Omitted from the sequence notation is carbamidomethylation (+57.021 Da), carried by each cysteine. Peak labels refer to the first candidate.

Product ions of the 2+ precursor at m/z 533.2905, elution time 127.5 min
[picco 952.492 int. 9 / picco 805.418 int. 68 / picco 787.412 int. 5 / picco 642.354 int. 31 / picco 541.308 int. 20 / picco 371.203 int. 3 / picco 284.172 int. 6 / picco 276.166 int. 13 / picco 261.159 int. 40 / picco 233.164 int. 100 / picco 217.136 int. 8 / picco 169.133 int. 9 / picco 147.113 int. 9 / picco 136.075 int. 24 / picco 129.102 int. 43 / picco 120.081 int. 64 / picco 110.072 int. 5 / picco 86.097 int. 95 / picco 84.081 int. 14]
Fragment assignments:
y1 147.113
y2 284.172
y3 371.203
y5 541.308
y6 642.354
y7 805.418
y8 952.492
b2 261.159
y1-H2O 129.102
y7-H2O 787.412
a2 233.164
imm K-NH3 84.081
imm L/I 86.097
imm H 110.072
imm F 120.081
imm Y 136.075
Assignment: LFYTGLSHK
Assignment confidence: 99%
Mods: none
Calculated monoisotopic mass: 1064.5655 Da
Protein match: Elongation factor G 1 (fusA, Q88QN8)
Protein positions: 31-39
Species: Pseudomonas putida
Observed mass: 1064.566 Da
Specificity: one end was not made by the enzyme
Order not shown by the fragments: G5-L6

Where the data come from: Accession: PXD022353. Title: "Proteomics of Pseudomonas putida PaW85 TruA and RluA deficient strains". The origin of the sample is Pseudomonas putida KT2440. Sample details: strain: PaW85 (KT2440 isogenic); material: whole cells; genotype: rluA deletion; medium: M9 glucose + casamino acids; time: mid-log phase. The digestion used trypsin. Instrument = LTQ Orbitrap XL.